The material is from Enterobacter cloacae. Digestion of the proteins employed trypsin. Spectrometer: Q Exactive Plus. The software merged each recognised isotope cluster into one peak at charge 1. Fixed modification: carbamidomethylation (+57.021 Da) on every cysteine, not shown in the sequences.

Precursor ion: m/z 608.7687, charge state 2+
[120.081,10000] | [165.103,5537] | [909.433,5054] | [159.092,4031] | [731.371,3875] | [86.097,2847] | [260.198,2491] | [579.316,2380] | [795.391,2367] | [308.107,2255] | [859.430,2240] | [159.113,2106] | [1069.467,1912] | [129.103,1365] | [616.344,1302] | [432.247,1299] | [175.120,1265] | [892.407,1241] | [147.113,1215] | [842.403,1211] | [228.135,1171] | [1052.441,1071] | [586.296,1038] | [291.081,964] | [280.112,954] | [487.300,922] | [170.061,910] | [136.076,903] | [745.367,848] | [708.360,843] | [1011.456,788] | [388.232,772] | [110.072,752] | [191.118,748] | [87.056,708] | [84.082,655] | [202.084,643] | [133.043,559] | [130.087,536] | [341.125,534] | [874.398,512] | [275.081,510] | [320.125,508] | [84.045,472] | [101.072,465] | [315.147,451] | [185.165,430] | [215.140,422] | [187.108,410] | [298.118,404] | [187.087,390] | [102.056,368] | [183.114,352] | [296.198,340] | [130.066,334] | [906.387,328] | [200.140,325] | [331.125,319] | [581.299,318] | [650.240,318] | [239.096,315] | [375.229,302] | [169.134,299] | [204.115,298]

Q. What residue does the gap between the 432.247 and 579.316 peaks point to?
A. The gap amounts to 147.069; the matching residue is phenylalanine (F) at residue mass 147.068.

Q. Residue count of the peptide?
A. Residues: 10.

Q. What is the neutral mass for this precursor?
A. It comes to 1215.523 Da, via (m/z − 1.00728) × 2.

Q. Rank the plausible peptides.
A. FCNSEFGDLK
How sure: almost certain

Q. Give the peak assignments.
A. 147.113 (y1), 260.198 (y2), 375.229 (y3), 432.247 (y4), 579.316 (y5), 708.360 (y6), 795.391 (y7), 909.433 (y8), 1069.467 (y9), 308.107 (b2), 129.103 (y1-H2O), 130.087 (y1-NH3), 892.407 (y8-NH3), 1052.441 (y9-NH3), 280.112 (a2), 202.084 (int(NS)), 275.081 (int(CN)), 320.125 (int(FGD)), 331.125 (int(NSE)), 84.045 (imm(E-H2O)), 84.082 (imm(K-NH3)), 86.097 (imm(L/I)), 87.056 (imm(N)), 102.056 (imm(E)), 120.081 (imm(F)), 133.043 (imm(C(cam)))

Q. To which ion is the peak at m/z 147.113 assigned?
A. The signal at m/z 147.113 is annotated y1: the last residue (K), charge 1+.

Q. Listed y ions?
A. y1, y2, y3, y4, y5, y6, y7, y8 and y9.

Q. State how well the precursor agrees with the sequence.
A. Calc. m/z 608.7688, error -0.1 ppm.